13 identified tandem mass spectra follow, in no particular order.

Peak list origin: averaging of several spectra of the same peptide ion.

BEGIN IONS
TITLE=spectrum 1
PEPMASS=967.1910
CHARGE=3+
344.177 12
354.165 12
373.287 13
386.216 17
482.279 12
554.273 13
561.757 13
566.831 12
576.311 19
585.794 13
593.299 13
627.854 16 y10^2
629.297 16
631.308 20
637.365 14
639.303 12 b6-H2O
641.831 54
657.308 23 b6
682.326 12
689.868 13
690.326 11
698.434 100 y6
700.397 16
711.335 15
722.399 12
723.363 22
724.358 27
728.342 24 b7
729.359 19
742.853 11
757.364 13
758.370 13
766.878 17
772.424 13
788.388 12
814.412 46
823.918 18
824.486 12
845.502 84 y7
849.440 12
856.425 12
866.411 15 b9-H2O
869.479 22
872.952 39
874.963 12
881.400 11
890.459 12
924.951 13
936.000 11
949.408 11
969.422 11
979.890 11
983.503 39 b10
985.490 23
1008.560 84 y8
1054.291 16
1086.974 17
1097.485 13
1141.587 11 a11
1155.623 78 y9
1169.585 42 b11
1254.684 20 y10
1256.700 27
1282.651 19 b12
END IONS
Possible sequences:
  GIGWGWAGVVWLYSIVFYFPLDLIK (prob. 0.90)
Elemental formula: C149H207N29O31

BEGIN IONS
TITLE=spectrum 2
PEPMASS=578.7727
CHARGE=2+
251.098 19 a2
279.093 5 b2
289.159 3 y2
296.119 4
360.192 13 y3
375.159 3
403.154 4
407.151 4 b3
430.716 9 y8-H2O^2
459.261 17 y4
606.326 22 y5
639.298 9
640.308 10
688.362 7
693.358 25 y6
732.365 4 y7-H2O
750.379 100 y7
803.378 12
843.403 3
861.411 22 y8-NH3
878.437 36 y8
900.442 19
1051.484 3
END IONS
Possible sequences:
  DYQGSFVANR (prob. 0.99)
Elemental formula: C50H73N15O17

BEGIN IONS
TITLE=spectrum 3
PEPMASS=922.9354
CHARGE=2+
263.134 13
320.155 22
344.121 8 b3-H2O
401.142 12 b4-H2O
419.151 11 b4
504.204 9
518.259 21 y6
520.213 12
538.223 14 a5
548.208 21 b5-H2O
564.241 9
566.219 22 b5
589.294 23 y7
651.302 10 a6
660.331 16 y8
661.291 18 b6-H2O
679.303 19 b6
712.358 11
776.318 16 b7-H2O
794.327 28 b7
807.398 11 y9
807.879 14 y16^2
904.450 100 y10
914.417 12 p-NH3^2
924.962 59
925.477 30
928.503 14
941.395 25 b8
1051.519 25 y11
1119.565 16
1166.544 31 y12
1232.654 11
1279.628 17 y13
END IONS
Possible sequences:
  ETMGFLDFPFAAGAAGSR (prob. 0.99)
Elemental formula: C83H121N21O25S

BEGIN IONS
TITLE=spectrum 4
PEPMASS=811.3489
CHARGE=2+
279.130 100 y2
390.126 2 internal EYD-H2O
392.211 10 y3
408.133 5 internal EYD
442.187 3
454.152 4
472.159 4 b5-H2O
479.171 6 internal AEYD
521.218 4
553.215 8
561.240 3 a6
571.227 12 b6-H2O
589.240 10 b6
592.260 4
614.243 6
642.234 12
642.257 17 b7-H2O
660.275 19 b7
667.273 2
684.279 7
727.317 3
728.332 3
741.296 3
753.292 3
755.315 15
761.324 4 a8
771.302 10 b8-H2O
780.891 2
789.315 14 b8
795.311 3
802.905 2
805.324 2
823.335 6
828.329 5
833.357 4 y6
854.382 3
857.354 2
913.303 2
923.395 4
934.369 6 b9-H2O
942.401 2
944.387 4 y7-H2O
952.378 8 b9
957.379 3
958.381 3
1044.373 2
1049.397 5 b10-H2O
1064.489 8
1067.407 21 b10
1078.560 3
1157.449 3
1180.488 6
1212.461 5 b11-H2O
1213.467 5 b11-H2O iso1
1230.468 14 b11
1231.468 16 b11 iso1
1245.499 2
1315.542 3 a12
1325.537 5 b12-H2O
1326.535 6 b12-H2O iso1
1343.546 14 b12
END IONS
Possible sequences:
  ESGESVAEYDYLPY (prob. 0.99)
Elemental formula: C73H100N14O28

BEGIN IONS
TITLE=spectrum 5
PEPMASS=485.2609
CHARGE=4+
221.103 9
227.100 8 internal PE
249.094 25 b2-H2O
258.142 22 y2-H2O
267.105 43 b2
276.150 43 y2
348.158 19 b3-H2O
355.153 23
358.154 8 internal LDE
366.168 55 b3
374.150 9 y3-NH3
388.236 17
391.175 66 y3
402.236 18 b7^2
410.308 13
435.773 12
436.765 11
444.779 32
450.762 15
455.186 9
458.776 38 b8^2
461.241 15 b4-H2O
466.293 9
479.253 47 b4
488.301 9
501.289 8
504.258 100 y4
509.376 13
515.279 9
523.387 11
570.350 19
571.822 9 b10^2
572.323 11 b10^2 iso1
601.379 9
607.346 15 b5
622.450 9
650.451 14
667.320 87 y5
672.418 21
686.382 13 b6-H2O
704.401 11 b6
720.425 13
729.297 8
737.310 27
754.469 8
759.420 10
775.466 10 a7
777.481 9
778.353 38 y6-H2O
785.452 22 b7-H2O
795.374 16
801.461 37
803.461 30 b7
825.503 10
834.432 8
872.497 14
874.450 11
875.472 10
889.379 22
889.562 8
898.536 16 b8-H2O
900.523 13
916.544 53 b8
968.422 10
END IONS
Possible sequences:
  EHVIKPVIPEQ[Deamidated]YLDEK (prob. 0.99)
Elemental formula: C89H140N20O28

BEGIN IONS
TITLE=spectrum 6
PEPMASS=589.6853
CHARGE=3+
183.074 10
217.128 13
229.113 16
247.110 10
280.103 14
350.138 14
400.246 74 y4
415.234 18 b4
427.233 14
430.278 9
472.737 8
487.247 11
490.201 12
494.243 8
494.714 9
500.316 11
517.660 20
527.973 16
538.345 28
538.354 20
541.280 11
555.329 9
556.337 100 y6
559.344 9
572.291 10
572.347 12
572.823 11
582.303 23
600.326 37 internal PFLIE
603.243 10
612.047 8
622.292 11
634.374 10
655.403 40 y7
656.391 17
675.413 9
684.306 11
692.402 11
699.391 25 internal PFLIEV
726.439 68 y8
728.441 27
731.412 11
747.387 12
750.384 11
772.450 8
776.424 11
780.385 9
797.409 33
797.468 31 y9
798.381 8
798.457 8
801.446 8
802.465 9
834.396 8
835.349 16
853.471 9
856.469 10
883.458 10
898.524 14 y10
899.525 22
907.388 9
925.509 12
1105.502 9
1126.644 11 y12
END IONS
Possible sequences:
  GIPFLIEVTAAVGVPGVK (prob. 0.90)
Elemental formula: C84H139N19O22

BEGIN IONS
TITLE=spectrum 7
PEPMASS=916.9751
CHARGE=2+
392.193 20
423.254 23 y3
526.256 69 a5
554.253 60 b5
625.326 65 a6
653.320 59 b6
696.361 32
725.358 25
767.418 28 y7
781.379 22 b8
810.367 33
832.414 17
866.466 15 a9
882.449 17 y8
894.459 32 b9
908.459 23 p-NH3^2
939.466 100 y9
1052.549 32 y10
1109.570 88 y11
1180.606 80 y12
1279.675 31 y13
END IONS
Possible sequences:
  GLYGYVAGLGDSGSILYK (prob. 0.90)
Elemental formula: C85H129N19O26

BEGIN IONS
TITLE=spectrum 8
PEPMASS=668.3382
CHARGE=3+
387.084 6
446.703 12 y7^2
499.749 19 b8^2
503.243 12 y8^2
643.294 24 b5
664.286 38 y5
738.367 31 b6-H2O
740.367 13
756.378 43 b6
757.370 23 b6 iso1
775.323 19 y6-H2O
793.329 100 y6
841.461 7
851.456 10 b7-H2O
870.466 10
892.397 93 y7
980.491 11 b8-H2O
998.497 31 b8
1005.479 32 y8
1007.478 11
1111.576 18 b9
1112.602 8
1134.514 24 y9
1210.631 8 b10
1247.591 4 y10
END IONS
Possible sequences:
  EKEQQLLELVEC[Carbamidomethyl]DLEK (prob. 0.90)
Elemental formula: C85H143N21O32S

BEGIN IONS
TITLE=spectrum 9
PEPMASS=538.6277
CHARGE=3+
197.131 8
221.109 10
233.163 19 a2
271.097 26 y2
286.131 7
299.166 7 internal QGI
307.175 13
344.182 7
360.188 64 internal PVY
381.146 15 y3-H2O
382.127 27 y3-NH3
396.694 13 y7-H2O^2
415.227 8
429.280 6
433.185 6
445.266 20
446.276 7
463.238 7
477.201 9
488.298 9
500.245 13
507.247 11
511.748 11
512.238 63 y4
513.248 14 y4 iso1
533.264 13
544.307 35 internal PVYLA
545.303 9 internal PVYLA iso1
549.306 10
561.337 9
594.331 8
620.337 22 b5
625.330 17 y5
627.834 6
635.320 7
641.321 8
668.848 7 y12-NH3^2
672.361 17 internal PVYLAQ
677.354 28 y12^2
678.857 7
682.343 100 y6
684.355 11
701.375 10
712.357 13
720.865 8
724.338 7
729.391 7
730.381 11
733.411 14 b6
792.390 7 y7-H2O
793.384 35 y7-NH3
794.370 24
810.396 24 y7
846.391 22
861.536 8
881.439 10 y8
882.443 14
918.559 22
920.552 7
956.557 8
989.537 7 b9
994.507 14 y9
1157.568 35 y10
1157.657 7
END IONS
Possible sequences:
  FIPVYLAQGILQHD (prob. 0.99)
Elemental formula: C77H116N18O20

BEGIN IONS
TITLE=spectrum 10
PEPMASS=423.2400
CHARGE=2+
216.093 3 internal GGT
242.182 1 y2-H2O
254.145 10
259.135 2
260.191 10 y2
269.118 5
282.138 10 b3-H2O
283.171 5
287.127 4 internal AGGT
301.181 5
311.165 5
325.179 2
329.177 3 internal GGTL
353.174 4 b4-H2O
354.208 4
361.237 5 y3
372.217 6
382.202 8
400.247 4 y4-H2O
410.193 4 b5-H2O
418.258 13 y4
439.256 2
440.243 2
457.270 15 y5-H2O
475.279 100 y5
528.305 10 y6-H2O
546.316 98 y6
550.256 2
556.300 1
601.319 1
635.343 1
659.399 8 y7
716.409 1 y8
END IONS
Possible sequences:
  EGLAGGTLK (prob. 0.99)
Elemental formula: C36H64N10O13

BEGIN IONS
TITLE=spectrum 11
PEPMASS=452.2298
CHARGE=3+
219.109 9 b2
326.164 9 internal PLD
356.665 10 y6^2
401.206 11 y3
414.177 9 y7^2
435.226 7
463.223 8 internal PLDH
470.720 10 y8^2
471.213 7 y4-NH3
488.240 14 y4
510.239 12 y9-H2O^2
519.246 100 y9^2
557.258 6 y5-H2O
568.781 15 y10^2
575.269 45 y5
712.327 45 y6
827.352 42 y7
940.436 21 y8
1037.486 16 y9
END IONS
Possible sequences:
  FAVPLDHSSPER (prob. 0.99)
Elemental formula: C60H91N17O19

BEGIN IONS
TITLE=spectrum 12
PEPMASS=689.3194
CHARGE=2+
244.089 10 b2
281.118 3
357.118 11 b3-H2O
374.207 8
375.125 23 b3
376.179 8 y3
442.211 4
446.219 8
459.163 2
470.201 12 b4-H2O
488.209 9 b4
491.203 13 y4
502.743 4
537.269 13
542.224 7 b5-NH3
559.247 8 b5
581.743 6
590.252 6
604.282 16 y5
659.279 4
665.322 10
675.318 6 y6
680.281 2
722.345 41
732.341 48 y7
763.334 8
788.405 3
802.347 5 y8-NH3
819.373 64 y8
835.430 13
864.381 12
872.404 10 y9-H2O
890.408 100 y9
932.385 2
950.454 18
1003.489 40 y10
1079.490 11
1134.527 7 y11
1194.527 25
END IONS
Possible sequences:
  ENMIASGALDNDK (prob. 0.99)
Elemental formula: C55H92N16O23S

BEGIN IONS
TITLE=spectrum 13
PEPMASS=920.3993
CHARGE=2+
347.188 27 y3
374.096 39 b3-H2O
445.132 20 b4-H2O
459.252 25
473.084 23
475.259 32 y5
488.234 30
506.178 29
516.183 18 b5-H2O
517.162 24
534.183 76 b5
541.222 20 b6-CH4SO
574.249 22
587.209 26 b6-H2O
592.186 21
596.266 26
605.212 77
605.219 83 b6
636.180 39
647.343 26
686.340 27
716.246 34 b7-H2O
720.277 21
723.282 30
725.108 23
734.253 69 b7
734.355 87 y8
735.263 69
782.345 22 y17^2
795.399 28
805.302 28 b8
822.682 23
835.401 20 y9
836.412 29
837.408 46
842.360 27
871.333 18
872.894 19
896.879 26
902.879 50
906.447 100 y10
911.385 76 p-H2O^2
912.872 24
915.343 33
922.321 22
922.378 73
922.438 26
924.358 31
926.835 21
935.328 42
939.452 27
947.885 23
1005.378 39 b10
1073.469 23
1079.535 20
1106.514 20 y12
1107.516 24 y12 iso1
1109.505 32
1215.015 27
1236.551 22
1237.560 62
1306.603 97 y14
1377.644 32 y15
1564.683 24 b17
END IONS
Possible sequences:
  EM[Oxidation]DAAAEAEATGTTAGAEK (prob. 0.99)
Elemental formula: C72H118N20O34S

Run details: The analysed material came from Zea mays. Fragmentation: CID.